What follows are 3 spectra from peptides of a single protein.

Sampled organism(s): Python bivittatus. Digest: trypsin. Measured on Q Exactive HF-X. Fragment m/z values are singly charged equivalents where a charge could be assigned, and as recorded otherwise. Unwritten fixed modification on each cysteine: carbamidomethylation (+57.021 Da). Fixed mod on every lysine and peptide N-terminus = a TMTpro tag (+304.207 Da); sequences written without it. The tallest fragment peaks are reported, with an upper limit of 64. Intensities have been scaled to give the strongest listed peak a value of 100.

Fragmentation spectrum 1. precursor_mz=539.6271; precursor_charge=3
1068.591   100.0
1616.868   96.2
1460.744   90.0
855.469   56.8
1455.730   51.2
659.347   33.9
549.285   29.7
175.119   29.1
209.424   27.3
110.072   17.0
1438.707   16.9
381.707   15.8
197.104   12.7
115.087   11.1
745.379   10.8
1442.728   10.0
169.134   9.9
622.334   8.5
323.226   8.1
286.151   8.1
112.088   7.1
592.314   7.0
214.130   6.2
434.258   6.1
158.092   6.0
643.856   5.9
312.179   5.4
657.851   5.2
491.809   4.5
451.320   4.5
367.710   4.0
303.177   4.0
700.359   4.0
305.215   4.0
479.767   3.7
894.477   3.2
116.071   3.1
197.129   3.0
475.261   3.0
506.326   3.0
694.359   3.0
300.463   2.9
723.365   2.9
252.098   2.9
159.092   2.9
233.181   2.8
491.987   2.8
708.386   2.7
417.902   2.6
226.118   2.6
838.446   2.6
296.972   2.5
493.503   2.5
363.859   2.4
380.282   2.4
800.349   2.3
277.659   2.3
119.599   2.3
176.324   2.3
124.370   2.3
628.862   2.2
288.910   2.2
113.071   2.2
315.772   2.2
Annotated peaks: 1068.591: y10 | 1616.868: precursor | 855.469: y8 | 659.347: y6 | 549.285: b2 | 175.119: y1 | 381.707: b4 2+ | 745.379: b4-NH3 | 169.134: internal PV-CO | 622.334: b9 2+ | 286.151: y2-NH3 | 112.088: Imm-R-NH3 | 592.314: y11 2+ | 214.130: internal GR | 434.258: b1 | 158.092: y1-NH3 | 657.851: b10 2+ | 303.177: y2 | 305.215: intact tag | 479.767: b6 2+ | 197.129: internal PV | 475.261: y4 | 838.446: y8-NH3
ID: EDGRPVPSTAQR (0.99)

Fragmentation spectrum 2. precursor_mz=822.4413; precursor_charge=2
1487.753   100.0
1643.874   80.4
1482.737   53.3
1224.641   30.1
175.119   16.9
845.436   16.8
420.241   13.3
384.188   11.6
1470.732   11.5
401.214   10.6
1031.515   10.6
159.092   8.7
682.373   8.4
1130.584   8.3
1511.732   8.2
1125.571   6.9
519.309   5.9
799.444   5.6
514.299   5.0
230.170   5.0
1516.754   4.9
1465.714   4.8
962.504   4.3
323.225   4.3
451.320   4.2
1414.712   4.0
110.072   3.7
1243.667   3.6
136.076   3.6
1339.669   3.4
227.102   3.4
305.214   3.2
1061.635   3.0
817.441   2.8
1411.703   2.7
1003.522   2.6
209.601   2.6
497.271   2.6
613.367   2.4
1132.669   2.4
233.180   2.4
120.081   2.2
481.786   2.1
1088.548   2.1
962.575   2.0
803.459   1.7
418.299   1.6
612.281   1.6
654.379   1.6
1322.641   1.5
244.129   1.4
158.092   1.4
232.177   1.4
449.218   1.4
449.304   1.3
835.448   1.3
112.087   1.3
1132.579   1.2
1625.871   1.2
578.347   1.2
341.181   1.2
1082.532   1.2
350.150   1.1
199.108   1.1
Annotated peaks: 1643.874: precursor | 1224.641: y9 | 175.119: y1 | 845.436: b4 | 420.241: b1 | 384.188: y3-NH3 | 401.214: y3 | 1031.515: b5 | 159.092: Imm-W | 682.373: b3 | 1130.584: b6 | 1125.571: y8 | 519.309: b2 | 799.444: y6 | 514.299: y4 | 962.504: y7 | 1243.667: b7 | 136.076: Imm-Y | 305.214: intact tag | 817.441: a4 | 1003.522: a5 | 497.271: y4-NH3 | 613.367: y5 | 612.281: internal VYYW | 654.379: a3 | 158.092: y1-NH3 | 449.218: internal YWV | 112.087: Imm-R-NH3
ID: DVYYWVLPER (0.99)

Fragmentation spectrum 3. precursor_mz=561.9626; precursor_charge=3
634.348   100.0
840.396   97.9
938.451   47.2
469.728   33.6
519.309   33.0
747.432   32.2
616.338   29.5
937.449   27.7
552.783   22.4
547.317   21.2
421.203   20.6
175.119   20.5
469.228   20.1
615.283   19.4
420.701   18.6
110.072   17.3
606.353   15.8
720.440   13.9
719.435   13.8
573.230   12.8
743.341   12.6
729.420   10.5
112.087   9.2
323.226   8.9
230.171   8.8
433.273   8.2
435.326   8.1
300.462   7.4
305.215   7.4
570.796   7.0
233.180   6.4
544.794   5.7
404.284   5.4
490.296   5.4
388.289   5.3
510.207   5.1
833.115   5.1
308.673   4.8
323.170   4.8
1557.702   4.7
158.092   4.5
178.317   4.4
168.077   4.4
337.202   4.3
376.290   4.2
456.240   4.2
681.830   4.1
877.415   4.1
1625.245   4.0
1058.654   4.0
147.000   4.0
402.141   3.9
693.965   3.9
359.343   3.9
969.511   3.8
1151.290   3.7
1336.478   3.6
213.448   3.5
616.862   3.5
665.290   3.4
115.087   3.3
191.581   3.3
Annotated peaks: 634.348: b4 | 840.396: y7 | 747.432: b5 | 616.338: b4-H2O | 937.449: y8 | 547.317: b3 | 175.119: y1 | 469.228: y8 2+ | 615.283: y5 | 420.701: y7 2+ | 110.072: Imm-H | 606.353: a4 | 719.435: a5 | 743.341: y6 | 729.420: b5-H2O | 112.087: Imm-R-NH3 | 433.273: b1 | 305.215: intact tag | 490.296: b2 | 323.170: internal PPQ | 158.092: y1-NH3
ID: QGGSLPPQSHSER (0.99)

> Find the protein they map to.
Basement membrane-specific heparan sulfate proteoglycan core protein (HSPG2, A0A9F5JAX4).